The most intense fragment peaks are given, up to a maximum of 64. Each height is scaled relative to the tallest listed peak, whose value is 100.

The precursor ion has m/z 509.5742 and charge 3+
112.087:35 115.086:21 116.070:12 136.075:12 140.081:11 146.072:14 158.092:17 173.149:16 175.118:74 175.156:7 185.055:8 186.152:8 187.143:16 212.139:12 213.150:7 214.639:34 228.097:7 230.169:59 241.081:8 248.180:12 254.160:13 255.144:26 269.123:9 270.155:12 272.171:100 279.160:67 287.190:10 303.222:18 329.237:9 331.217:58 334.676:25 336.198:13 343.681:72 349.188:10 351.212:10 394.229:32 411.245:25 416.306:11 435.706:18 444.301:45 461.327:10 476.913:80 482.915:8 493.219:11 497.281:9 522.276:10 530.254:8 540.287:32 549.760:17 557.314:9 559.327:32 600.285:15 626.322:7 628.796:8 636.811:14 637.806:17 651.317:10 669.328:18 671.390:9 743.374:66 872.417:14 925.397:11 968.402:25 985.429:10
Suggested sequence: [+229.1629]-TLDS[+79.9663]DEERPR
Match probability: 99%
Modified residues: a TMT 6/10/11-plex tag on the N-terminus and phosphorylation on S4; Precursor mass error: +2.0 ppm; Bond coverage: 8 of 9; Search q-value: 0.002; From protein: HIRA-interacting protein 3 (HIRIP3, Q9BW71); Precursor neutral mass: 1525.701 Da
Peak identities: 112.087 is imm. R-NH3; 158.092 is y1-NH3; 175.118 is y1; 214.639 is y3^2; 230.169 is tag ion; 254.160 is y2-H2O; 255.144 is y2-NH3; 270.155 is y4-H2O^2; 272.171 is y2; 279.160 is y4^2; 303.222 is a1; 331.217 is b1; 334.676 is y5-H2O^2; 343.681 is y5^2; 411.245 is y3-NH3; 416.306 is a2; 435.706 is y7-H3PO4^2; 444.301 is b2; 476.913 is precursor-H3PO4^3; 493.219 is y8-H3PO4^2; 540.287 is y4-NH3; 549.760 is y9-H3PO4^2; 557.314 is y4; 559.327 is b3; 669.328 is y5-NH3; 743.374 is b5-H3PO4; 872.417 is b6-H3PO4; 985.429 is y8-H3PO4

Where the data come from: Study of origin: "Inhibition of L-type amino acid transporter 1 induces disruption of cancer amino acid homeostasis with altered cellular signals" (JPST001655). Species of origin: Homo sapiens. Recorded for this sample: material: biliary tract cancer cells; strain: KKU-100; time: 15 min; extract: Fe(III)-IMAC phosphopeptide enrichment. Digestion was done with trypsin. Source instrument: Q Exactive.